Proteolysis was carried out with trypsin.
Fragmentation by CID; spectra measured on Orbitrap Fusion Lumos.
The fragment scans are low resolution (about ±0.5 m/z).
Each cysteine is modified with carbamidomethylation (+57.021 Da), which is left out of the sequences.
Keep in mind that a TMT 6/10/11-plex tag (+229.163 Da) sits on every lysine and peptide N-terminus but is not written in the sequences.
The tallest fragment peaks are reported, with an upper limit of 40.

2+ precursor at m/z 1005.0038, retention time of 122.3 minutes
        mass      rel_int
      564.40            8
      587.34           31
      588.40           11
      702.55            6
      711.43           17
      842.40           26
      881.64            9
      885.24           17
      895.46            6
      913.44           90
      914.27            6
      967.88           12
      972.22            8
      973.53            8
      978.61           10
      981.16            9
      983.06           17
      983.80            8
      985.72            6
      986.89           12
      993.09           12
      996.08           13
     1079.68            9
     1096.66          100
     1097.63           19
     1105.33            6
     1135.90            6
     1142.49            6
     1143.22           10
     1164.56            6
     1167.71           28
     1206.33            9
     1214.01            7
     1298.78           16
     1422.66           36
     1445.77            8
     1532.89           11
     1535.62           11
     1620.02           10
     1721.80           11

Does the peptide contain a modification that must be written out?
No, there is none to report.

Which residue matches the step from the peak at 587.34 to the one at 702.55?
Spacing 115.21 -> aspartate (D), residue mass 115.03.

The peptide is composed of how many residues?
16 amino acid residues.

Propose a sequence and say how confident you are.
{"CSSFMAPPVTDLGELR": "99%"}

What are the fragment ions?
587.34: y5; 702.55: y6; 1096.66: y10; 1167.71: y11; 1298.78: y12; 1445.77: y13; 1532.89: y14; 1620.02: y15; 564.40: b3; 711.43: b4; 842.40: b5; 913.44: b6; 1422.66: b11; 1721.80: b14; 895.46: b6-H2O; 996.08: precursor-H2O 2+; 588.40: y5 13C; 914.27: b6 13C; 1097.63: y10 13C

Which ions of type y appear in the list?
y5, y6, y10, y11, y12, y13, y14 and y15.

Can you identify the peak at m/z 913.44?
m/z 913.44 = b6; the first 6 residues (CSSFMA), charge 1+.